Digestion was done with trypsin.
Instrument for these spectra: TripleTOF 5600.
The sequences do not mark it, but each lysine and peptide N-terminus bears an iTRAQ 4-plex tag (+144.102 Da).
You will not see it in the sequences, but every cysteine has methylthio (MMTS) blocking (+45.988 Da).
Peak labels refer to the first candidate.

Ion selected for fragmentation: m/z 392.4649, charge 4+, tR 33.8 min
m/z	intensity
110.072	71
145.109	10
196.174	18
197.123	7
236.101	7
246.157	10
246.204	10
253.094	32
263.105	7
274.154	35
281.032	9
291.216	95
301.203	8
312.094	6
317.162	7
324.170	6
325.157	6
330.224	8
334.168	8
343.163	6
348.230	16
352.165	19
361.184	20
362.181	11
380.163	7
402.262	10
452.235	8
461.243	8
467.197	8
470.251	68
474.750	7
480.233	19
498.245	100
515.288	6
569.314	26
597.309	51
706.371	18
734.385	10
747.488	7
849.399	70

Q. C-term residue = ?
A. Lysine, i.e. K.

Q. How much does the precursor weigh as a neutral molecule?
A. 1565.830 Da, calculated as (m/z − 1.00728) × 4.

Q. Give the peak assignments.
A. imm. H 110.072 | cleaved tag 145.109 | a_1 246.157 | int. HD 253.094 | b_1 274.154 | y_1 291.216 | int. SHV 324.170 | int. VHD 352.165 | b_2 361.184 | a_3 470.251 | b_3-H2O 480.233 | b_3 498.245 | a_4 569.314 | b_4 597.309 | b_6 849.399

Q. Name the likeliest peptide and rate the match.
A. ESHVHDVNITK (0.99)